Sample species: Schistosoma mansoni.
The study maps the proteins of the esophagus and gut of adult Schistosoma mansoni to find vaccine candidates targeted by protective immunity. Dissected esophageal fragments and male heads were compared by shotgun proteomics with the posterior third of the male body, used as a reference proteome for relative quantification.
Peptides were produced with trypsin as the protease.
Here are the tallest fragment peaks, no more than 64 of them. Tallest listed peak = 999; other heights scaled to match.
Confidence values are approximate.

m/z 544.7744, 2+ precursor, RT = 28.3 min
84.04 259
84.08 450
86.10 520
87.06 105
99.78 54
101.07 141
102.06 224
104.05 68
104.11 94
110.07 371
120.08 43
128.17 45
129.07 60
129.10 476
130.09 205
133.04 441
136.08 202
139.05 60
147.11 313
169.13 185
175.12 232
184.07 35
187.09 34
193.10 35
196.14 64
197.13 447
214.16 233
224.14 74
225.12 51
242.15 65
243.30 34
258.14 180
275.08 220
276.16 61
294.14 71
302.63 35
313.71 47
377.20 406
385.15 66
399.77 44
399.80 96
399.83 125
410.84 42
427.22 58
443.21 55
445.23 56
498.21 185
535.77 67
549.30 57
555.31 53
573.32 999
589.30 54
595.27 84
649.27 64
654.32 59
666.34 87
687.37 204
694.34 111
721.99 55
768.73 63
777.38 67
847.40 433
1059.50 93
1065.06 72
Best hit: QLC[+57.0215]NPVTEK
Certainty: 99%
Calculated mass: 1087.5332 Da; Precursor error: +1.0 ppm; Explained intensity: 73%; Backbone bonds with an ion: 6 of 8; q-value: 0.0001; Observed mass: 1087.534 Da
Fragment assignments: 573.32 y5, 86.10 Imm-L/I, 129.10 y1-H2O, 84.08 Imm-K-NH3, 197.13 internal PV, 133.04 Imm-C(cam), 847.40 y7, 377.20 y3, 147.11 y1, 84.04 Imm-E-H2O, 214.16 a2, 102.06 Imm-E, 275.08 internal C[+57.0215]N, 130.09 y1-NH3, 687.37 y6, 169.13 internal PV-CO, 498.21 b4-H2O, 258.14 y2-H2O, 101.07 a1, 694.34 b6-H2O, 87.06 Imm-N, 595.27 b5-H2O, 224.14 b2-H2O, 535.77 precursor-H2O^2+, 385.15 b3-NH3, 242.15 b2, 276.16 y2, 427.22 internal PVTE, 555.31 y5-H2O, 225.12 b2-NH3